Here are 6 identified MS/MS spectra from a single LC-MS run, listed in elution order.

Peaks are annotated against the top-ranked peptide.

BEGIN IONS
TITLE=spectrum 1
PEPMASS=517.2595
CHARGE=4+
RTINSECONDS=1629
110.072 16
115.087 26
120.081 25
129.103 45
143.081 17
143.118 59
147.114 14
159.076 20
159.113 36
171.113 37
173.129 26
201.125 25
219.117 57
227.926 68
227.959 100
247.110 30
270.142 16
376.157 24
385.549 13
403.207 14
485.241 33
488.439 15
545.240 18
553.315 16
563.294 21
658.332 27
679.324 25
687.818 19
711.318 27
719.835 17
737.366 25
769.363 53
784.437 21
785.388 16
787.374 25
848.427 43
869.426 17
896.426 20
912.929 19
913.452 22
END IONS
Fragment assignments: 147.114 (y1 +K); 553.315 (y4 +KMF); 403.207 (y6^2 +HD); 719.835 (y11^2); 769.363 (y12^2 +V); 869.426 (y14^2 +SI); 912.929 (y15^2 +S); 171.113 (b2 +VA); 129.103 (y1-18); 711.318 (y11-17^2); 737.366 (y12-64^2); 143.118 (a2); 110.072 (H immonium); 120.081 (F immonium)
Likeliest peptide: VAASSIVQM(ox)KDDHDKMFK
ID confidence: 85%

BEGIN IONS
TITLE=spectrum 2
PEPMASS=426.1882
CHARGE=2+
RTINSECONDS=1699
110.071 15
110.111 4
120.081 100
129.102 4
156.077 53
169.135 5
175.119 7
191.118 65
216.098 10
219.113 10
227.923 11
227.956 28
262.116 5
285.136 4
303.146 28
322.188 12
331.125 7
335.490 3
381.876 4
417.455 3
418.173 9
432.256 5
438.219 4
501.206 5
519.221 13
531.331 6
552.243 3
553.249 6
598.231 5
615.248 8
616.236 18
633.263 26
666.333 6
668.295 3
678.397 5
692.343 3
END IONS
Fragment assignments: 156.077 (y1 +H); 303.146 (y2 +F); 418.173 (y3 +D); 519.221 (y4 +T); 633.263 (y5 +N); 219.113 (b2 +AF); 285.136 (y2-18); 501.206 (y4-18); 615.248 (y5-18); 616.236 (y5-17); 191.118 (a2); 216.098 (int. NT); 331.125 (int. NTD); 110.071 (H immonium); 120.081 (F immonium)
Likeliest peptide: AFNTDFH
ID confidence: 99%

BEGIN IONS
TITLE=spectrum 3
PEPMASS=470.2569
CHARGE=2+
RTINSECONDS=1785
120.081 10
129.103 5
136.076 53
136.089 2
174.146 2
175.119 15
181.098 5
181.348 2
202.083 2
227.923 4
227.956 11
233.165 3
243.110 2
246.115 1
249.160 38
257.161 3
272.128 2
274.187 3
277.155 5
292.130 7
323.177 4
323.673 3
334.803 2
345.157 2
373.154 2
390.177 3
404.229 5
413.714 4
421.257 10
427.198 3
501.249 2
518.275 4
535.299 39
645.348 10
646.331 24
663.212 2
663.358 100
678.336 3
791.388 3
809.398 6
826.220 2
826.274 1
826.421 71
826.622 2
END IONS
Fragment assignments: 175.119 (y1 +R); 274.187 (y2 +V); 421.257 (y3 +F); 535.299 (y4 +N); 663.358 (y5 +Q); 826.421 (y6 +Y); 413.714 (y6^2); 277.155 (b2 +IY); 257.161 (y2-17); 404.229 (y3-17); 518.275 (y4-17); 646.331 (y5-17); 323.673 (y5-17^2); 809.398 (y6-17); 501.249 (b4-18); 249.160 (a2); 243.110 (int. QN); 292.130 (int. YQ); 390.177 (int. QNF); 120.081 (F immonium); 136.076 (Y immonium)
Likeliest peptide: IYQNFVR
ID confidence: 99%

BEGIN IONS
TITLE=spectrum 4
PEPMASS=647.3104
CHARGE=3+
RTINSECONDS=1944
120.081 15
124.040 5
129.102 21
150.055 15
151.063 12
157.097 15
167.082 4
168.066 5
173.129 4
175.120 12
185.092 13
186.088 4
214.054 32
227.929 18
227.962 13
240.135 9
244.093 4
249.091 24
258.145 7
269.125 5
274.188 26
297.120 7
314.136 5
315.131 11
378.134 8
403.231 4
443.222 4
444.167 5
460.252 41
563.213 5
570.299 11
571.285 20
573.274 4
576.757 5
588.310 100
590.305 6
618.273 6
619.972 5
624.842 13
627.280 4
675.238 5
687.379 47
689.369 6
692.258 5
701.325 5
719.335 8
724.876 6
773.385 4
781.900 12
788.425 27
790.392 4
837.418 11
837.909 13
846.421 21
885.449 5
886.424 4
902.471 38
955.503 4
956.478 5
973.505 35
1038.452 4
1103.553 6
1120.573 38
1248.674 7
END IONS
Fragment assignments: 175.120 (y1 +R); 274.188 (y2 +V); 403.231 (y3 +E); 460.252 (y4 +G); 588.310 (y5 +Q); 687.379 (y6 +V); 788.425 (y7 +T); 902.471 (y8 +N); 973.505 (y9 +A); 1120.573 (y10 +F); 1248.674 (y11 +K); 624.842 (y11^2); 689.369 (y12^2 +E); 724.876 (y13^2 +A); 781.900 (y14^2 +N); 846.421 (y15^2 +E); 249.091 (b2 +TM(ox)); 378.134 (b3 +E); 563.213 (b5 +NA); 692.258 (b6 +E); 1038.452 (b9 +KFA); 576.757 (b10^2 +N); 627.280 (b11^2 +T); 443.222 (y4-17); 570.299 (y5-18); 571.285 (y5-17); 885.449 (y8-17); 955.503 (y9-18); 956.478 (y9-17); 1103.553 (y10-17); 773.385 (y14-17^2); 837.418 (y15-18^2); 837.909 (y15-17^2); 185.092 (b2-64); 314.136 (b3-64); 675.238 (b6-17); 618.273 (b11-18^2); 186.088 (int. NA); 240.135 (int. EK-18); 244.093 (int. EN); 258.145 (int. EK); 297.120 (int. ENA-18); 315.131 (int. ENA); 120.081 (F immonium)
Likeliest peptide: TM(ox)ENAEKFANTVQGEVR
ID confidence: 99%

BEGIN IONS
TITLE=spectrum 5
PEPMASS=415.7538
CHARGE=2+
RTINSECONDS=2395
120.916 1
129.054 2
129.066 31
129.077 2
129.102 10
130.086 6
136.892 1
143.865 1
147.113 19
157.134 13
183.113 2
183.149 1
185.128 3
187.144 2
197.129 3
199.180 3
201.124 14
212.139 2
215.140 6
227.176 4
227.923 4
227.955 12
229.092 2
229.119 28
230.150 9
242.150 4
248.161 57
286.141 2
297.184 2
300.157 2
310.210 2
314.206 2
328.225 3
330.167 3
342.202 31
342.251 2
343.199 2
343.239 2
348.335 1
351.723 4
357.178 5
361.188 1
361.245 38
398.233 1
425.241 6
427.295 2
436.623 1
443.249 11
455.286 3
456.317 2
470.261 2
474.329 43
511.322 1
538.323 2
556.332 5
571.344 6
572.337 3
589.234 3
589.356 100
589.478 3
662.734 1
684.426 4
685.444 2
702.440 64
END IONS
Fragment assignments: 147.113 (y1 +K); 248.161 (y2 +T); 361.245 (y3 +L); 474.329 (y4 +I); 589.356 (y5 +D); 702.440 (y6 +L); 351.723 (y6^2); 129.066 (b2 +GA); 242.150 (b3 +L); 357.178 (b4 +D); 470.261 (b5 +I); 129.102 (y1-18); 130.086 (y1-17); 230.150 (y2-18); 456.317 (y4-18); 571.344 (y5-18); 684.426 (y6-18); 157.134 (int. AL-28); 185.128 (int. AL); 187.144 (int. LT-28); 197.129 (int. LT-18); 199.180 (int. IL-28); 201.124 (int. LD-28); 215.140 (int. LT); 227.176 (int. IL); 229.119 (int. LD); 300.157 (int. ALD); 310.210 (int. ILT-18); 328.225 (int. ILT); 342.202 (int. LDI); 443.249 (int. DILT); 455.286 (int. LDIL)
Likeliest peptide: GALDILTK
ID confidence: 99%

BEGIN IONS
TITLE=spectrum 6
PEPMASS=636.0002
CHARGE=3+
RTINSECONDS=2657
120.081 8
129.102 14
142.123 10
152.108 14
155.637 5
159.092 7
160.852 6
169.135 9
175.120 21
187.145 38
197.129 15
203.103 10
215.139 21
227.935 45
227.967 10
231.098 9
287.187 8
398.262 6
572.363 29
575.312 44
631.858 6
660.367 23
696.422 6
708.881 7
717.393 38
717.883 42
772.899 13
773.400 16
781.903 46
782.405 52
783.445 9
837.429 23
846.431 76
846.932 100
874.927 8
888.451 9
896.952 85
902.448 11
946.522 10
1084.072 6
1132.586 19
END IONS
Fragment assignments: 175.120 (y1 +R); 572.363 (y4 +QIR); 575.312 (y8^2); 631.858 (y9^2 +I); 660.367 (y10^2 +G); 717.393 (y11^2 +N); 781.903 (y12^2 +E); 846.431 (y13^2 +E); 896.952 (y14^2 +T); 215.139 (b2 +LT); 783.445 (y6-17); 946.522 (y7-17); 1132.586 (y8-17); 708.881 (y11-17^2); 772.899 (y12-18^2); 773.400 (y12-17^2); 837.429 (y13-18^2); 888.451 (y14-17^2); 197.129 (b2-18); 187.145 (a2); 203.103 (int. TE-28); 231.098 (int. TE); 159.092 (W immonium); 782.405 (y12^2+i); 846.932 (y13^2+i)
Likeliest peptide: LTEENGIWYLDQIRR
ID confidence: 99%

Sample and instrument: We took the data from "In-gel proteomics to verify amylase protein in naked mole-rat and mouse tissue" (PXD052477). Species in the dataset: Mus musculus and Heterocephalus glaber. The sample: extract: in-gel tryptic digest. Proteolysis: trypsin. Fragmentation by HCD; spectra measured on Orbitrap Exploris 480.